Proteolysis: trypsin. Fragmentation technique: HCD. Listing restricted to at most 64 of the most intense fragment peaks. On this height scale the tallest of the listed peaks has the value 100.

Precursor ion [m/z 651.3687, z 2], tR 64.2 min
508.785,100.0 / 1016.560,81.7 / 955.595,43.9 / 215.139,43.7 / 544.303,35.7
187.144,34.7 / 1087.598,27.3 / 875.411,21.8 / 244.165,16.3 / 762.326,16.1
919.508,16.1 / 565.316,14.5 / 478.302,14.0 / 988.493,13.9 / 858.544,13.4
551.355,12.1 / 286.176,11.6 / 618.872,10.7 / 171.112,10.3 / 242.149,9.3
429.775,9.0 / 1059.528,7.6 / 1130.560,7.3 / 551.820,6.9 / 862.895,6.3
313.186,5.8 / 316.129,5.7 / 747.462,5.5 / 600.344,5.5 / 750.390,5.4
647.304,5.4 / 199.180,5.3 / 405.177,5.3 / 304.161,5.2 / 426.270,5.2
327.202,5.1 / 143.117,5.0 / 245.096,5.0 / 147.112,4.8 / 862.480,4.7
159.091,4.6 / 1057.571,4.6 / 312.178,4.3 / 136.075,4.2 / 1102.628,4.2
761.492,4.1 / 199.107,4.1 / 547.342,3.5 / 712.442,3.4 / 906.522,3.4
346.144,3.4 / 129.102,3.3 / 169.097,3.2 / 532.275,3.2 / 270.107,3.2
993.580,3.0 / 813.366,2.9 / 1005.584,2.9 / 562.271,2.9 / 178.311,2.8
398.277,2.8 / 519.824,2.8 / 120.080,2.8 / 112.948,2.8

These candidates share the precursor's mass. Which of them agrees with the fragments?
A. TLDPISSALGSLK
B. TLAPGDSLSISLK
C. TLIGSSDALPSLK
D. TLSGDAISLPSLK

TLAPGDSLSISLK, candidate B. Matched b and y ion counts: 4 for A, 11 for B, 4 for C and 4 for D.

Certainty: almost certain
Annotation:
129.10  y(1)-H2O
147.11  y(1)
169.10  int(AP)
187.14  a(2)
215.14  b(2)
270.11  int(PGD)
286.18  b(3)
508.79  y(10)++
544.30  y(11)++
547.34  y(5)
747.46  y(7)
862.48  y(8)
919.51  y(9)
1016.56  y(10)
1087.60  y(11)
Likely also present: VAAALIDDLDER (2+), giving b(2) 171.11, b(3) 242.15, y(2) 304.16, b(4) 313.19, b(5) 426.27, y(4) 532.28, y(6) 762.33, y(7) 875.41, y(8) 988.49, y(9) 1059.53, y(10) 1130.56